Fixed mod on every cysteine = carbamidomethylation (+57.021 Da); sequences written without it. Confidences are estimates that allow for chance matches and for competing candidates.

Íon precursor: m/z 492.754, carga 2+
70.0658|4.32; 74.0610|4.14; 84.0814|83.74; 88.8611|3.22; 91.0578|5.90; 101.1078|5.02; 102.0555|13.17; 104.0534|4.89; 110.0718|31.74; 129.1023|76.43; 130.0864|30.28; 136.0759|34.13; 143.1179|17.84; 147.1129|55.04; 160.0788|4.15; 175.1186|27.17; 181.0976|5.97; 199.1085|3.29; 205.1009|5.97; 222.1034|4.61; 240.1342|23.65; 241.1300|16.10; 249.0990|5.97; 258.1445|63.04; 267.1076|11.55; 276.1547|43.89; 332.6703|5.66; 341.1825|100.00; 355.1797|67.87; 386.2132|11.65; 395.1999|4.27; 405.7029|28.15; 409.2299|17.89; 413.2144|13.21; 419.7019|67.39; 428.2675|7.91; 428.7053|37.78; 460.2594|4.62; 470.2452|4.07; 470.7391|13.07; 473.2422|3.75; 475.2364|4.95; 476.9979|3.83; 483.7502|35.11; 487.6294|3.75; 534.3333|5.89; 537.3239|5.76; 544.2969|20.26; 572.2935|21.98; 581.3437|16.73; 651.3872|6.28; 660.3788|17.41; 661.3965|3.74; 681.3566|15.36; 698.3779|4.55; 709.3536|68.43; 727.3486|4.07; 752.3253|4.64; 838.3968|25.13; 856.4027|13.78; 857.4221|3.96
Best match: TRQWHEK
Confidence: 0.99
Modifications: none | Calculated monoisotopic mass: 983.4937 Da | Intensity explained: 63% | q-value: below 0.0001 | Precursor neutral mass: 983.493 Da
Peaks accounted for:
74.06	a1
84.08	immonium K-NH3
101.11	immonium K
102.06	immonium E
110.07	immonium H
129.10	y1-H2O
130.09	y1-NH3
147.11	y1
241.13	b2-NH3
249.10	int HE-H2O
258.14	y2-H2O
267.11	int HE
276.15	y2
355.18	b5++
386.21	b3
395.20	y3-H2O
413.21	y3
419.70	b6++
483.75	p-H2O++
544.30	a4
572.29	b4
681.36	a5
709.35	b5
727.35	y5
838.40	b6

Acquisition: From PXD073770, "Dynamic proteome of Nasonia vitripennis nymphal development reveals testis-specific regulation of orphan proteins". In terms of species, the sample is from Nasonia vitripennis. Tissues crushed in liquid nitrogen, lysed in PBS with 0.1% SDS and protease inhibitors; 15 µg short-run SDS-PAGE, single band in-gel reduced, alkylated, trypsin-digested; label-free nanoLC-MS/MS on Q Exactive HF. The peptides result from digestion with trypsin. Spectra were acquired on Q Exactive HF.